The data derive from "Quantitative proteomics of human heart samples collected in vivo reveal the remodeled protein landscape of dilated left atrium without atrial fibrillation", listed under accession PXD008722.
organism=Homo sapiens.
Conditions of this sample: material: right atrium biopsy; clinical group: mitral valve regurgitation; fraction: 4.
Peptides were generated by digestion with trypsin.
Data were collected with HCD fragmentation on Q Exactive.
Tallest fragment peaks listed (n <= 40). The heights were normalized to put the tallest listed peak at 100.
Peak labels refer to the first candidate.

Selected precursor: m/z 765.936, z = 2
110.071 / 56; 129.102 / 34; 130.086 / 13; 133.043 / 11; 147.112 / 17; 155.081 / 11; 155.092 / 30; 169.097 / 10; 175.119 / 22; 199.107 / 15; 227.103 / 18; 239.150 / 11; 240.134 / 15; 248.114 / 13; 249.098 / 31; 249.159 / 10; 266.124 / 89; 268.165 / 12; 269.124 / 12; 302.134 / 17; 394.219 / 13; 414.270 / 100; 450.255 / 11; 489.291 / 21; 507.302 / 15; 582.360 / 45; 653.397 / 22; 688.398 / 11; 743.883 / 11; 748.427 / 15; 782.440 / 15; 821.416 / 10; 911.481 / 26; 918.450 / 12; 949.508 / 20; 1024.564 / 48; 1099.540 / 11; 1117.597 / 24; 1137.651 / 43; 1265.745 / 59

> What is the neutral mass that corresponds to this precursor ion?
Computed: 1529.857 Da. Method: (m/z − 1.00728) × 2.

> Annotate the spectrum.
110.071 = imm(H) | 129.102 = y1-H2O | 130.086 = y1-NH3 | 147.112 = y1 | 155.081 = int. PG | 169.097 = int. AP | 240.134 = int. APA | 248.114 = b2-H2O | 249.098 = b2-NH3 | 266.124 = b2 | 268.165 = int. PGI | 394.219 = b3 | 414.270 = y4 | 489.291 = b4-H2O | 507.302 = b4 | 582.360 = y6 | 653.397 = y7 | 688.398 = y13-H2O^2 | 782.440 = y8 | 911.481 = y9 | 949.508 = b8 | 1024.564 = y10 | 1117.597 = b10 | 1137.651 = y11 | 1265.745 = y12

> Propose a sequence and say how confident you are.
  HQKIIEEAPAPGIK - near certain, 99%

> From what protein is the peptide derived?
Methylcrotonoyl-CoA carboxylase subunit alpha, mitochondrial (MCCC1, Q96RQ3), residues 282 to 295.

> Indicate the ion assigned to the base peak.
That peak, m/z 414.270, is y4: the last 4 residues (PGIK), charge 1+.

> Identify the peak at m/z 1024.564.
The peak at m/z 1024.564 is assigned to y10, which represents the last 10 residues (IEEAPAPGIK), charge 1+.